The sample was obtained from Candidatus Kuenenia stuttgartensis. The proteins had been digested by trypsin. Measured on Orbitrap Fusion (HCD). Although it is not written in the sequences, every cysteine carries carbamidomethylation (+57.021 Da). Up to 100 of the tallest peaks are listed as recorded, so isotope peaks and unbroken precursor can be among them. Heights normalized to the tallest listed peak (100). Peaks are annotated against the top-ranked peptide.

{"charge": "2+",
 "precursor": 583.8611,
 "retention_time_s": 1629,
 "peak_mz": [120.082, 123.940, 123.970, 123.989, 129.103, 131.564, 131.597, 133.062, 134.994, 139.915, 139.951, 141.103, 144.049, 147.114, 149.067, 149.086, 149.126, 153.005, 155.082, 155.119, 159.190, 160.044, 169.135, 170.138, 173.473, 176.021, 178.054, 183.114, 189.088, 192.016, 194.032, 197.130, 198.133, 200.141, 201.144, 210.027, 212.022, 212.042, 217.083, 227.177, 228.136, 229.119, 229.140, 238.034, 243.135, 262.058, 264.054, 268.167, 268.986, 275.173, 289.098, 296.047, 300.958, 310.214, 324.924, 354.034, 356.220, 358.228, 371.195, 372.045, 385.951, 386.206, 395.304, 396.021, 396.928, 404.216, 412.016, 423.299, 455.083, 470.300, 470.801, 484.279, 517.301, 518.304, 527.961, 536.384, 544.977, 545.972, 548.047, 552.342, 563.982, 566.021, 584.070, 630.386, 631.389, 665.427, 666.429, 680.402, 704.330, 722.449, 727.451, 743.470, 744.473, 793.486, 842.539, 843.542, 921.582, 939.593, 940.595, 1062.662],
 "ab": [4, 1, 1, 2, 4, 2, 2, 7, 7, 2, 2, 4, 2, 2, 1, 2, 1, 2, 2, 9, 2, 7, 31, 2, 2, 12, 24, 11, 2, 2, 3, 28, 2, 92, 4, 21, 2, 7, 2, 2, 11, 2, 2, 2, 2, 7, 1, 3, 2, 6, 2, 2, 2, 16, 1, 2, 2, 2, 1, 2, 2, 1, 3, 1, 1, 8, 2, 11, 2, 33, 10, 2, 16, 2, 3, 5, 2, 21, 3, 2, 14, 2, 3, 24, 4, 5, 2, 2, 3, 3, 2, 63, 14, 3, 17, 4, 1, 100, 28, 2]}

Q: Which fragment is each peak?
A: y1 147.114 | y3 275.173 | y4 404.216 | y5 517.301 | y6 630.386 | y7 743.470 | y8 842.539 | y9 939.593 | y9^2 470.300 | b2 228.136 | y1-H2O 129.103 | y4-H2O 386.206 | y9-H2O 921.582 | a2 200.141 | internal PV-CO 169.135 | internal PV 197.130 | internal II 227.177 | internal LE 243.135 | internal IPV 310.214 | internal ILE 356.220 | internal LEGA 371.195 | internal IPVI 423.299 | internal PVIIL 536.384 | internal PVIILE 665.427 | internal PV-CO M+1 170.138 | internal PV M+1 198.133 | a2 M+1 201.144 | b2 M+1 229.140 | y9^2 M+1 470.801 | y5 M+1 518.304 | y6 M+1 631.389 | internal PVIILE M+1 666.429 | y7 M+1 744.473 | y8 M+1 843.542 | y9 M+1 940.595

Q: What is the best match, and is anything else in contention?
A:
* NIPVIILEGAK (high, 99%)

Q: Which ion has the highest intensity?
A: The peak at m/z 939.593 is y9: the last 9 residues (PVIILEGAK), charge 1+.

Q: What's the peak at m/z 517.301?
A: The peak at m/z 517.301 comes from y5, that is, the last 5 residues (LEGAK), charge 1+.